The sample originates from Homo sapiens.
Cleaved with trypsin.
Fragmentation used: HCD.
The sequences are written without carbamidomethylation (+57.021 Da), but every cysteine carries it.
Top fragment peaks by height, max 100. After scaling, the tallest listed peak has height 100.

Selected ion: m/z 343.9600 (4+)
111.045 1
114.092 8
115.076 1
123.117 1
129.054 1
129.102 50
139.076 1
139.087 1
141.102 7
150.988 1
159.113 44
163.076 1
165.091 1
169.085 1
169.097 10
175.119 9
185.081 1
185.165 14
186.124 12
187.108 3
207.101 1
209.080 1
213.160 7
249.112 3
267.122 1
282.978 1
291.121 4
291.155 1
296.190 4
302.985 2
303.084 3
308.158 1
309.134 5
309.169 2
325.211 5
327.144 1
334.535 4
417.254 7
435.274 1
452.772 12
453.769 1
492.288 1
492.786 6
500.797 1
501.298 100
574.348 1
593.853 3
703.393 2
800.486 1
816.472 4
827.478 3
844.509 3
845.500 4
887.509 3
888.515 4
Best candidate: SVGKPALERFLR
Assignment confidence: good
Modified residues: none | Chemical formula: C62H105N19O16 | Error: +8.9 ppm | Explained intensity: 61% | Cleavages seen: 7 of 11 | Measured neutral mass: 1371.811 Da
Ions assigned: 501.298: y8++, 159.113: a2, 186.124: internal-GK, 452.772: y7++, 169.097: b2-H2O, 175.119: y1, 417.254: y6++, 492.786: y8-NH3++, 334.535: y8+++, 816.472: y6-NH3, 296.190: y4++, 593.853: y10++, 187.108: b2, 887.509: y7-NH3, 703.393: y5-NH3, 435.274: y3, 574.348: y4-NH3, 492.288: y8-H2O++